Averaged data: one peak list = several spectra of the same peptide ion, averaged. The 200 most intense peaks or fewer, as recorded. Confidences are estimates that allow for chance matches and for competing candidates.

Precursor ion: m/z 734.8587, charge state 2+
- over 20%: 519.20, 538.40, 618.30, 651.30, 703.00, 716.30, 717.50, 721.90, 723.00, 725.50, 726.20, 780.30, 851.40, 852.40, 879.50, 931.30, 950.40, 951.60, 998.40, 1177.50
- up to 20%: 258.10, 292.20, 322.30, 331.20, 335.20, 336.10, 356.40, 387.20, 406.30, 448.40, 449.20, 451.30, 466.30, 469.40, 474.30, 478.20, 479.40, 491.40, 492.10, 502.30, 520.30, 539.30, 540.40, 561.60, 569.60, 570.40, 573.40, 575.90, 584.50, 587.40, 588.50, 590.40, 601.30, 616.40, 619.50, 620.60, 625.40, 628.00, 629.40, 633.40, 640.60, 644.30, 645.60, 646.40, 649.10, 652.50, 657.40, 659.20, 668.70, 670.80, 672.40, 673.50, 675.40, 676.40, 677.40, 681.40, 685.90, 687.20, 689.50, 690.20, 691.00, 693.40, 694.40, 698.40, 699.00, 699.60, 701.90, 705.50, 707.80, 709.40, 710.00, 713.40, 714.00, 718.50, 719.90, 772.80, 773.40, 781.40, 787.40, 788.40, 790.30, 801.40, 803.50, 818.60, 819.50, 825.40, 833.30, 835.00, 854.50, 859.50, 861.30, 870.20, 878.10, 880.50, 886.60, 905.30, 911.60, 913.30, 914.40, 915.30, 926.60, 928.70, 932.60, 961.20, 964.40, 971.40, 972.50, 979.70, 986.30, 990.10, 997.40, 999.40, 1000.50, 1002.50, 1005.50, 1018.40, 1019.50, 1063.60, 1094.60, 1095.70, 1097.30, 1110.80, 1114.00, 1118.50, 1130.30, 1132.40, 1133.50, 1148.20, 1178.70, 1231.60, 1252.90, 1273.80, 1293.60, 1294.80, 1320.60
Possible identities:
#1 YQNIVAELSEM(ox)R (confidence 99%)
Modified residues: oxidation on M11; Chemical formula: C62H101N17O22S; Theoretical neutral mass: 1467.7028 Da; Matched intensity: 38%; Bond coverage: 8 of 11
Fragment assignments: y3 (451.30), y4 (538.40), y5 (651.30), y6 (780.30), y7 (851.40), y8 (950.40), y9 (1063.60), y10 (1177.50), b2 (292.20), b4 (519.20), b5 (618.30), b9 (1018.40), b4-NH3 (502.30), b5-NH3 (601.30), b7-NH3 (801.40), b8-NH3 (914.40), a5 (590.40), parent-H2O 2+ (725.50), b4 isotope (520.30), y4 isotope (539.30), y6 isotope (781.40), y7 isotope (852.40), b8-NH3 isotope (915.30), y8 isotope (951.60), b9 isotope (1019.50), y10 isotope (1178.70)

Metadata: The sample was prepared from Schizosaccharomyces pombe. The data were collected using CID fragmentation. The fragment scans are low resolution (about ±0.5 m/z).